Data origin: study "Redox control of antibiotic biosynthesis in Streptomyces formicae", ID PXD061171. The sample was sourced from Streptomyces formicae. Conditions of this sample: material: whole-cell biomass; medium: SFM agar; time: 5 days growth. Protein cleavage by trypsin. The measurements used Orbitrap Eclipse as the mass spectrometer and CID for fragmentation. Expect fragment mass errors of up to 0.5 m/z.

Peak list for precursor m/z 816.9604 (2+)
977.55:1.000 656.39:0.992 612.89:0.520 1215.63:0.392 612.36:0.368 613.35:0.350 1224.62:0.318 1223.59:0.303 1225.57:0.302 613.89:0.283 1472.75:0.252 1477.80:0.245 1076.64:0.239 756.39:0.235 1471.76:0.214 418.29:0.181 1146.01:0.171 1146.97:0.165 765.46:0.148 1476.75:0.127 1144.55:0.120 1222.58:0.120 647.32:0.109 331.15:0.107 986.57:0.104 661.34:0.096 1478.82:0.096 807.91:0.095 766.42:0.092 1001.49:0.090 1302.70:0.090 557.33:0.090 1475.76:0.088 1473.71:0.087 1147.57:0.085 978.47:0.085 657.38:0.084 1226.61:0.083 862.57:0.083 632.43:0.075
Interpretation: [TMTpro]-ITLTEDVPEGVR, 99%
Molecular formula: C65[13C]7H122N16[15N]2O24
Calculated monoisotopic mass: 1631.9055 Da
Error: +0.5 ppm
Matched intensity: 41%
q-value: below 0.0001
Protein's organism: Streptomyces formicae
Measured neutral mass: 1631.906 Da
Stretches of unproven order: T2-L3, T4-E5, P8-E9, G10-R12
Fragment matches:
331.15	y3
418.29	b1
557.33	y5
632.43	b3
656.39	y6
657.38	y6+i
807.91	precursor-H2O²⁺
862.57	b5
977.55	b6
978.47	b6+i
1001.49	y9
1076.64	b7
1215.63	y11
1302.70	b9